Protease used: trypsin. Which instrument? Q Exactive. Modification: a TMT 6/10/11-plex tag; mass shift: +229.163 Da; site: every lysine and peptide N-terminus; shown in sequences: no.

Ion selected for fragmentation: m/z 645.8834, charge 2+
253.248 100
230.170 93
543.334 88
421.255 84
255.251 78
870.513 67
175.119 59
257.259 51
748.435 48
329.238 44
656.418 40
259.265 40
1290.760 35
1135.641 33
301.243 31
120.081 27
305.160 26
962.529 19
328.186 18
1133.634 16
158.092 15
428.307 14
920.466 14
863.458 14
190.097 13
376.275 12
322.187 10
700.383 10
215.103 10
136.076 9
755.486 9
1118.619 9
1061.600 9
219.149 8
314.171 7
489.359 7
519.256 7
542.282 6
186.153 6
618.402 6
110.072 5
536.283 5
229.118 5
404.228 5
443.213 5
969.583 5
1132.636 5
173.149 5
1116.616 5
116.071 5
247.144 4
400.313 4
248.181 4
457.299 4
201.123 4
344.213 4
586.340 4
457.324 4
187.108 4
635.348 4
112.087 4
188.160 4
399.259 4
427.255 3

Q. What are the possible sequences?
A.
1. VVDIVDVFR: confident, 99%

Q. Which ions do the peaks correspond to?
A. 230.170 [whole tag]; 543.334 [b3]; 421.255 [y3]; 870.513 [b6]; 175.119 [y1]; 748.435 [y6]; 329.238 [b1]; 656.418 [b4]; 1290.760 [p]; 301.243 [a1]; 120.081 [Imm-F]; 305.160 [y2-NH3]; 962.529 [y8]; 328.186 [int. VDI]; 158.092 [y1-NH3]; 428.307 [b2]; 863.458 [y7]; 322.187 [y2]; 215.103 [int. VD]; 755.486 [b5]; 219.149 [int. VF-CO]; 314.171 [int. VDV]; 519.256 [y4-NH3]; 536.283 [y4]; 229.118 [int. DI]; 404.228 [y3-NH3]; 443.213 [int. DIVD]; 969.583 [b7]; 247.144 [int. VF]; 400.313 [a2]; 201.123 [int. DI-CO]; 187.108 [int. VD-CO]; 635.348 [y5]; 112.087 [Imm-R-NH3]; 427.255 [int. VDIV]

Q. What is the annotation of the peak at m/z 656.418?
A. m/z 656.418 is b4: the first 4 residues (VVDI), charge 1+.

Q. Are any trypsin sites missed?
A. Missed sites: 0.

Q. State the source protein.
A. Translationally-controlled tumor protein homolog (TCTP, P50906, Pisum sativum), residues 66 to 74; it is shared, with other genes numbering 2.